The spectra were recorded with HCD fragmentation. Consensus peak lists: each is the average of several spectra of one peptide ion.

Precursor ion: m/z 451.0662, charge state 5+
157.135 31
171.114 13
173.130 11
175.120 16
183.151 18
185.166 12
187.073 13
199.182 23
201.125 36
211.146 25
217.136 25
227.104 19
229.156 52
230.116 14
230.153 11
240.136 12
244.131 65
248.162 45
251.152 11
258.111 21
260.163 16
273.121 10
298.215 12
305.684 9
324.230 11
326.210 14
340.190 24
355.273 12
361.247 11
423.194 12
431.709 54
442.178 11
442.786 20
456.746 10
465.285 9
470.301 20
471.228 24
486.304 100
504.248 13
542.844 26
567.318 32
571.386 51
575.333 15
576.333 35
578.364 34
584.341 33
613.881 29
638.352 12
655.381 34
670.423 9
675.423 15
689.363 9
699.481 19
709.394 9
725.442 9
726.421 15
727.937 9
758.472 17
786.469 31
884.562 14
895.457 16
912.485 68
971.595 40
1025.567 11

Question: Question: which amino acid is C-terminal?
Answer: K, that is, lysine.

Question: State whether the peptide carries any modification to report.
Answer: Negative.

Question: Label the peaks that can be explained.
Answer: [(248.162, "y2 +TK"), (361.247, "y3 +I"), (571.386, "y5 +PL"), (699.481, "y6 +K"), (884.562, "y8 +GQ"), (442.786, "y8++"), (971.595, "y9 +S"), (486.304, "y9++"), (542.844, "y10++ +I"), (578.364, "y11++ +A"), (613.881, "y12++ +A"), (670.423, "y13++ +L"), (727.937, "y14++ +D"), (355.273, "b3 +KLL"), (470.301, "b4 +D"), (584.341, "b5 +N"), (655.381, "b6 +A"), (726.421, "b7 +A"), (912.485, "b9 +AD"), (456.746, "b9++"), (1025.567, "b10 +L"), (230.153, "y2-H2O"), (229.156, "y4-NH3++"), (567.318, "b5-NH3"), (638.352, "b6-NH3"), (709.394, "b7-NH3"), (895.457, "b9-NH3"), (173.130, "internal IS-CO"), (183.151, "internal PL-CO"), (187.073, "internal AD"), (201.125, "internal IS"), (211.146, "internal PL"), (258.111, "internal AAD"), (273.121, "internal SGQ"), (324.230, "internal PLI")]

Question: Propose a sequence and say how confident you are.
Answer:
#1 KLLDNAAADLAAISGQKPLITK: 99%

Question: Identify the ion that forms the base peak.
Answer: The peak at m/z 486.304 comes from y9++, that is, the last 9 residues (SGQKPLITK), charge 2+.

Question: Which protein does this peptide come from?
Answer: Large ribosomal subunit protein uL5 (rplE, P62399), residues 48 to 69.

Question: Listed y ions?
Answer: y2, y3, y5, y6, y8, y9, y10, y11, y12, y13 and y14.

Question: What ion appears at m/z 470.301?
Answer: The peak at m/z 470.301 comes from b4, that is, the first 4 residues (KLLD), charge 1+.